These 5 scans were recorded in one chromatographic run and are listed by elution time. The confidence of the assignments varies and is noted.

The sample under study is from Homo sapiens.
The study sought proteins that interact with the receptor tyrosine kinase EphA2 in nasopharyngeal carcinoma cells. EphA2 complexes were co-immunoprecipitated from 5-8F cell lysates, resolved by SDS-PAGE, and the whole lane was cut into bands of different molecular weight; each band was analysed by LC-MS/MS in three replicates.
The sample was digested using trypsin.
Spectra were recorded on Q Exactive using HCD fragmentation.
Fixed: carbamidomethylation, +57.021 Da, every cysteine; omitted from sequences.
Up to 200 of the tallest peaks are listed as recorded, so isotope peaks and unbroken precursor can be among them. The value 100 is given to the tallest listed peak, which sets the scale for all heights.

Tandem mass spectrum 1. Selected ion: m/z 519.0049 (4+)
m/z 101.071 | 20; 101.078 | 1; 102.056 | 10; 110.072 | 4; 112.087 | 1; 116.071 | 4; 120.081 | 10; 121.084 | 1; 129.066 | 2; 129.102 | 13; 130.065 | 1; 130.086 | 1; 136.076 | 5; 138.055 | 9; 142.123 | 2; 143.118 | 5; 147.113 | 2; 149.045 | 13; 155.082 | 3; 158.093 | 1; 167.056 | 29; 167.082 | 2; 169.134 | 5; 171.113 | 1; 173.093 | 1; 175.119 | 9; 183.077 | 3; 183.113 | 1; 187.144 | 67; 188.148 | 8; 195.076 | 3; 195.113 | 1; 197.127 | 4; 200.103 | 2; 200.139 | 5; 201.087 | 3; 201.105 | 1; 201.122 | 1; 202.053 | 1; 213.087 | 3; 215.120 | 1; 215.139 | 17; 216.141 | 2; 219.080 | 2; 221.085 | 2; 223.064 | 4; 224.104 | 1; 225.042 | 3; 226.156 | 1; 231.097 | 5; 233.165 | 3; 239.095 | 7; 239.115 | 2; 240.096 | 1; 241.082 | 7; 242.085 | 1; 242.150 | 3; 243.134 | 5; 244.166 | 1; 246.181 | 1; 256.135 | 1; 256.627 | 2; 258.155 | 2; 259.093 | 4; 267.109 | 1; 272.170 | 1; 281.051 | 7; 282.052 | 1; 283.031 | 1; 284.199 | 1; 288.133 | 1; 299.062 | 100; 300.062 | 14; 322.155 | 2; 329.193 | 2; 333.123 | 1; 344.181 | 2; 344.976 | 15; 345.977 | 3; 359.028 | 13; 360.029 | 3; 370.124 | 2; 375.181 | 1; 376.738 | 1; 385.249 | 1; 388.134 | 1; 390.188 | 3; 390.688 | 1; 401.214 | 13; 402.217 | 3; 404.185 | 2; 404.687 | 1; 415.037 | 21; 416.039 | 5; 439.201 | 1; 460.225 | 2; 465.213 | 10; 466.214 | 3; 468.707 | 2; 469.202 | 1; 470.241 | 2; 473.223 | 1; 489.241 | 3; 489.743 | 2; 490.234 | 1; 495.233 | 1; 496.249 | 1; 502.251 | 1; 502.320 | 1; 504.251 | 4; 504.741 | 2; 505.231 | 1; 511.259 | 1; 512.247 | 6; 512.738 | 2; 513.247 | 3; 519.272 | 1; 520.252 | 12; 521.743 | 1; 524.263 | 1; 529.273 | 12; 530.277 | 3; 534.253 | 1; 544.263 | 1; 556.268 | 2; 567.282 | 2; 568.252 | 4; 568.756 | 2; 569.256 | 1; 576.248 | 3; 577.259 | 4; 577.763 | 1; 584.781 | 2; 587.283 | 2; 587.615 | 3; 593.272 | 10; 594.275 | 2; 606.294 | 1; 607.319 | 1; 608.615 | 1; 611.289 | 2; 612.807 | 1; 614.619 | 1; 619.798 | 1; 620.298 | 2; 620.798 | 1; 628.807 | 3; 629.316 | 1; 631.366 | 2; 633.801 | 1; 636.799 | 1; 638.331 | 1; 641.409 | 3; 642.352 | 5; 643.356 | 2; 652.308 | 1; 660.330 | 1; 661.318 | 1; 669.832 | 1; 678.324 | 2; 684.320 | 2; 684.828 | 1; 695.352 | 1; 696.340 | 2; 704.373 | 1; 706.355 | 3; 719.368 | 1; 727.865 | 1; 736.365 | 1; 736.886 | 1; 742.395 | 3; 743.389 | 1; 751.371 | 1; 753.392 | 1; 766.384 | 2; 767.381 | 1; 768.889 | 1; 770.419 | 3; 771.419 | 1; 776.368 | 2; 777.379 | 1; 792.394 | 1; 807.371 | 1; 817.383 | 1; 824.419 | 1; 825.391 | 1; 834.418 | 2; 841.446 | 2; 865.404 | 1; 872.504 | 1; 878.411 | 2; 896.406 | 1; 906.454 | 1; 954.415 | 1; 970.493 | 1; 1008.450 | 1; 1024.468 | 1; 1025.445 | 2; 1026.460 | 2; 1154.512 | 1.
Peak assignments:
175.119	y1 +R
322.155	y2 +M[Oxidation]
465.213	y3 +E[Methyl]
593.272	y4 +Q
706.355	y5 +I
834.418	y6 +Q
636.799	y10 2+
736.365	y12 2+ +AK
215.139	b2 +TL
344.181	b3 +E
473.223	b4 +E
584.781	b10 2+
390.188	b10 3+
620.298	b11 2+ +A
684.320	b12 2+ +Q
158.093	y1-NH3
258.155	y2-CH4SO
401.214	y3-CH4SO
224.104	y3-H2O 2+
529.273	y4-CH4SO
576.248	y4-NH3
288.133	y4-H2O 2+
770.419	y6-CH4SO
817.383	y6-NH3
970.493	y8-CH4SO
704.373	y12-CH4SO 2+
197.127	b2-H2O
611.289	b11-H2O 2+
187.144	a2
370.124	internal EEE-H2O
388.134	internal EEE
496.249	internal KTHE
101.071	immonium Q
102.056	immonium E
110.072	immonium H
112.087	immonium R-NH3
188.148	a2 iso1
216.141	b2 iso1
402.217	y3-CH4SO iso1
466.214	y3 iso1
530.277	y4-CH4SO iso1
594.275	y4 iso1
620.798	b11 2+ iso1
684.828	b12 2+ iso1
771.419	y6-CH4SO iso1
Best hit: TLEEEAKTHEAQIQE[Methyl]M[Oxidation]R, 75%
Neutral mass: 2071.990 Da

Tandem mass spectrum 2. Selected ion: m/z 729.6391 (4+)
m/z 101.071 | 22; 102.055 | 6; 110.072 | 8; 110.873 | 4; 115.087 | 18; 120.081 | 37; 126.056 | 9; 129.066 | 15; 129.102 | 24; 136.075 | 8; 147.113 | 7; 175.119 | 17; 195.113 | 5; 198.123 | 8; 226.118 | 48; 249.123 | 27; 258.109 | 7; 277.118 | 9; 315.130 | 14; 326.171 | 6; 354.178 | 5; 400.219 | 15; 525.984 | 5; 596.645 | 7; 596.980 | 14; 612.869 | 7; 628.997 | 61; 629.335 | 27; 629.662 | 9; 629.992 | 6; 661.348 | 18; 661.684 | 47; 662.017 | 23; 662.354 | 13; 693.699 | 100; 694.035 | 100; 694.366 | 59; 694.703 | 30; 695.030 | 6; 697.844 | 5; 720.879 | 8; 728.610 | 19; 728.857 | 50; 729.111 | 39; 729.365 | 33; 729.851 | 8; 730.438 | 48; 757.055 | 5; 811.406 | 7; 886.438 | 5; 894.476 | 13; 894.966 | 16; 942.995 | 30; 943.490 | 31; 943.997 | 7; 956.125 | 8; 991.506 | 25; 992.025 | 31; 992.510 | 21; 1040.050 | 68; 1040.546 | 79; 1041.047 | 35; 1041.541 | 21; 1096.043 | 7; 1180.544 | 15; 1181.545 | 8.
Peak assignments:
175.119	y1 +R
894.476	y17 2+
596.645	y17 3+
942.995	y18 2+ +P
628.997	y18 3+
991.506	y19 2+ +P
661.348	y19 3+
1040.050	y20 2+ +P
693.699	y20 3+
129.066	b2 +GA
258.109	b3 +E
315.130	b4 +G
101.071	a2
195.113	internal PP
198.123	internal PQ-CO
226.118	internal PQ
354.178	internal PQQ
102.055	immonium E
110.072	immonium H
596.980	y17 3+ iso1
629.335	y18 3+ iso1
694.035	y20 3+ iso1
694.366	y20 3+ iso2
694.703	y20 3+ iso3
943.490	y18 2+ iso1
943.997	y18 2+ iso2
1040.546	y20 2+ iso1
1041.047	y20 2+ iso2
1041.541	y20 2+ iso3
Best hit: GAEGILAPQPPPPQQHQE[Methyl]RPGAAAIGSAR, 25% or GAEGILAPQPPPPQQHQER[Methyl]PGAAAIGSAR, 5%
The fragments leave the site open.
Neutral mass: 2914.527 Da

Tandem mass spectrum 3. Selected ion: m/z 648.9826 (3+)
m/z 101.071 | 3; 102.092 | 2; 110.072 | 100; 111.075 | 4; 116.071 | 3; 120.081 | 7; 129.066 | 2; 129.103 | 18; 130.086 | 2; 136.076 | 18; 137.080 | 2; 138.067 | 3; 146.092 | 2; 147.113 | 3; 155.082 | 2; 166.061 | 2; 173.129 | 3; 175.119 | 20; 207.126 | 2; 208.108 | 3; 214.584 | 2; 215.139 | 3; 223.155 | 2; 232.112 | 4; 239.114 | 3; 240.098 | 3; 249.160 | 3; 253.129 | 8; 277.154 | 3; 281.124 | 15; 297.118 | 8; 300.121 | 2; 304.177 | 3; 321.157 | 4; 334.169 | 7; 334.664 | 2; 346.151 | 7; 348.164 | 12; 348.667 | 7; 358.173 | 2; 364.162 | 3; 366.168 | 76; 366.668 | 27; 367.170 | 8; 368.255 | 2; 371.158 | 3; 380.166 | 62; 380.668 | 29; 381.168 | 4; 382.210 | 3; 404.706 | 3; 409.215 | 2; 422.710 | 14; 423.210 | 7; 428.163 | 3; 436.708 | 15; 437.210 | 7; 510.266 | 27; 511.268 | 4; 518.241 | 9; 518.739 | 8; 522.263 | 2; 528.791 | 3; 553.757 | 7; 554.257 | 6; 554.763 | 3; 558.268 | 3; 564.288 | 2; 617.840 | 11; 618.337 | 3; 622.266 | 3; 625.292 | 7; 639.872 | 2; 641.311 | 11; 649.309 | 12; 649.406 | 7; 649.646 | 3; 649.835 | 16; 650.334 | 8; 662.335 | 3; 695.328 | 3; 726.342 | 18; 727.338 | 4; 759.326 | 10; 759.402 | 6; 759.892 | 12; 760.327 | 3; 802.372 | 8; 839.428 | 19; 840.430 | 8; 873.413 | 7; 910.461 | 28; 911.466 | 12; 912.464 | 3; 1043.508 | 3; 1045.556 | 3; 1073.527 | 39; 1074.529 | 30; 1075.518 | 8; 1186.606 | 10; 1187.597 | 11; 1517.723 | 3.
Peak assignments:
175.119	y1 +R
409.215	y3 +AY
510.266	y4 +T
625.292	y5 +D
726.342	y6 +T
839.428	y7 +I
910.461	y8 +A
1073.527	y9 +Y
1186.606	y10 +I
662.335	y11 2+ +H
281.124	b2 +HE[Methyl]
428.163	b3 +M[Oxidation]
214.584	b3 2+
622.266	b5 +PP
759.326	b6 +H
380.166	b6 2+
436.708	b7 2+ +I
518.241	b8 2+ +Y
553.757	b9 2+ +A
321.157	y2-NH3
364.162	b3-CH4SO
558.268	b5-CH4SO
695.328	b6-CH4SO
371.158	b6-H2O 2+
253.129	a2
215.139	internal IT
249.160	internal IY-CO
277.154	internal IY
511.268	internal PHIY
110.072	immonium H
136.076	immonium Y
111.075	immonium H iso1
137.080	immonium Y iso1
380.668	b6 2+ iso1
381.168	b6 2+ iso2
437.210	b7 2+ iso1
518.739	b8 2+ iso1
554.257	b9 2+ iso1
554.763	b9 2+ iso2
760.327	b6 iso1
840.430	y7 iso1
911.466	y8 iso1
912.464	y8 iso2
1074.529	y9 iso1
Best hit: HE[Methyl]M[Oxidation]PPHIYAITDTAYR, 90%
Modifications: methylation on E2 and oxidation on M3 | Mass error: +3.1 ppm | Cleavages seen: 12 of 15 | Organism: Homo sapiens | Neutral mass: 1943.926 Da

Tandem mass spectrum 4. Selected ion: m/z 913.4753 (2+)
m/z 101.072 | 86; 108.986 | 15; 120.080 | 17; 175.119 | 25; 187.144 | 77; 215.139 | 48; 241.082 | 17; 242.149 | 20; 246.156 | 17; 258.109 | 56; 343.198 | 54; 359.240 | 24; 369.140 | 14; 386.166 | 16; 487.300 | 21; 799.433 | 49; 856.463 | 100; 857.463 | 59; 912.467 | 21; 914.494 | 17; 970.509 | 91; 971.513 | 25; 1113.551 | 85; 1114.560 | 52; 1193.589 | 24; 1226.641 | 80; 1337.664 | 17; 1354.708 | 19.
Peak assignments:
175.119	y1 +R
246.156	y2 +A
359.240	y3 +L
487.300	y4 +Q
856.463	y8
970.509	y9 +N
1226.641	y11 +LE[Methyl]
1354.708	y12 +Q
215.139	b2 +TL
343.198	b3 +Q
187.144	a2
242.149	internal LQ
258.109	internal QE
386.166	internal QEQ
101.072	immonium Q
857.463	y8 iso1
971.513	y9 iso1
Best hit: TLQEQLE[Methyl]NGPNTQLAR, 90%
Modifications: methylation on E7 | Mass error: +1.7 ppm | Cleavages seen: 10 of 15 | Organism: Homo sapiens | Neutral mass: 1824.936 Da

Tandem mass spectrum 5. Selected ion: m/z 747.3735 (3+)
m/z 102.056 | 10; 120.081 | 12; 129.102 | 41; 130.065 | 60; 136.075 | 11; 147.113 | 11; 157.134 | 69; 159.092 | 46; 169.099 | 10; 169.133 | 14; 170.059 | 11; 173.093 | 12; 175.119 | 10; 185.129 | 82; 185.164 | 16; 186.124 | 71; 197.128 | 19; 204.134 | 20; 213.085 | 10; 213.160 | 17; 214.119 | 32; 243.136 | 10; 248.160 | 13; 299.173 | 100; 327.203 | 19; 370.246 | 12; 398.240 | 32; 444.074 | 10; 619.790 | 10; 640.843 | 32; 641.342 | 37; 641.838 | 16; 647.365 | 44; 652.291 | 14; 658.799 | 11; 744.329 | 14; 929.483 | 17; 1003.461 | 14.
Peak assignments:
147.113	y1 +K
204.134	y2 +G
1003.461	y8
658.799	y11 2+ +PDT
744.329	y13 2+ +GN
185.129	b2 +AI
299.173	b3 +N
398.240	b4 +V
129.102	y1-H2O
186.124	y2-H2O
157.134	a2
370.246	a4
185.164	internal VL-CO
213.085	internal PD
213.160	internal VL
214.119	internal NV
243.136	internal LE
327.203	internal INV
102.056	immonium E
159.092	immonium W
Best hit: AINVLLEGNPDTHSWE[Methyl]M[Oxidation]VGK, 35%
Neutral mass: 2239.099 Da